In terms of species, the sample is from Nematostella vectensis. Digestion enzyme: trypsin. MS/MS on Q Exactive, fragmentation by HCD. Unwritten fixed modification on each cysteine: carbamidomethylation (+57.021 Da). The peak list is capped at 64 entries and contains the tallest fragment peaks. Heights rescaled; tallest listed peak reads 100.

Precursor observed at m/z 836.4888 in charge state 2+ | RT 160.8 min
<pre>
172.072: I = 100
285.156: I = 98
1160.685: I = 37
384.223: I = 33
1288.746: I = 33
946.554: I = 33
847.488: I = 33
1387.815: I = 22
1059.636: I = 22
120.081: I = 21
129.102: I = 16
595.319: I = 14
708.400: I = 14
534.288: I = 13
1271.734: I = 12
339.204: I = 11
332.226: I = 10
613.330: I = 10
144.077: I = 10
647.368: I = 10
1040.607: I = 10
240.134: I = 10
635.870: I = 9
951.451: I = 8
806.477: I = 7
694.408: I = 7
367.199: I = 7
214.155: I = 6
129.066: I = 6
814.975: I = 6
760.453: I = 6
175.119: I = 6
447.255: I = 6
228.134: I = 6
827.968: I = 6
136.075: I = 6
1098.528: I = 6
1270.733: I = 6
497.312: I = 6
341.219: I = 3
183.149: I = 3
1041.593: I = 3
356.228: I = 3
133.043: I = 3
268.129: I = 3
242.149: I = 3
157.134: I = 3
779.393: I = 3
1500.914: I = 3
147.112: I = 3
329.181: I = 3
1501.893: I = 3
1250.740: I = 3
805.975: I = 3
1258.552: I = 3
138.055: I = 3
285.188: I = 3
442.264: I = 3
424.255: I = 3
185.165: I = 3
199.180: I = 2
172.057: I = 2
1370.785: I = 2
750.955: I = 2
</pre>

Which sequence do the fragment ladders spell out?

The precursor is at m/z 836.4888, its charge is 2+, and its neutral mass is 1670.963 Da.

Stepping through the y ions from the C-terminus, beginning from water plus a proton (19.018):
y1 147.112: +128.094 = K
y3 332.226: +185.114 = a gap consistent with G + K
y4 447.255: +115.029 = D
y5 534.288: +87.033 = S
y6 647.368: +113.080 = L/I
y7 760.453: +113.085 = L/I
y8 847.488: +87.035 = S
y9 946.554: +99.066 = V
y10 1059.636: +113.082 = L/I
y11 1160.685: +101.049 = T
y12 1288.746: +128.061 = Q
y13 1387.815: +99.069 = V
Intact peptide (MH+) less the final y ion: 284.16 = a gap consistent with Q + R

b ions in order from the N-terminus, measured from a proton (1.007):
b ion 172.072: +171.065 = a gap consistent with G + N
b ion 285.156: +113.084 = L/I
b ion 384.223: +99.067 = V
b ion 613.330: +229.107 = a gap consistent with Q + T

These steps get as far as {171.065}LVQTLVSLLSD{185.114}K, leaving the gaps open. L stands for leucine or isoleucine, which have the same mass.

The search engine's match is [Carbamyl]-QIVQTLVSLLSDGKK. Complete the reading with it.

171.065 = [Carbamyl]-Q (calculated 171.064)
185.114 = GK (calculated 185.116)
Its calculated mass is 1670.957 Da, and the precursor gives 1670.963.

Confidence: highly likely, 90%
Peak assignments: 172.072 = b(1), 285.156 = b(2), 1160.685 = y(11), 384.223 = b(3), 1288.746 = y(12), 946.554 = y(9), 847.488 = y(8), 1387.815 = y(13), 1059.636 = y(10), 129.102 = y(1)-H2O, 595.319 = b(5)-H2O, 708.400 = b(6)-H2O, 534.288 = y(5), 332.226 = y(3), 613.330 = b(5), 144.077 = a(1), 647.368 = y(6), 635.870 = y(12)-H2O++, 694.408 = y(13)++, 367.199 = b(3)-NH3, 760.453 = y(7), 447.255 = y(4), 228.134 = int(VQ), 827.968 = prec-NH3++, 1270.733 = y(12)-H2O, 341.219 = int(IVQ), 356.228 = a(3), 268.129 = b(2)-NH3, 147.112 = y(1), 329.181 = int(VQT), 442.264 = int(IVQT), 1370.785 = y(13)-NH3, 750.955 = y(14)++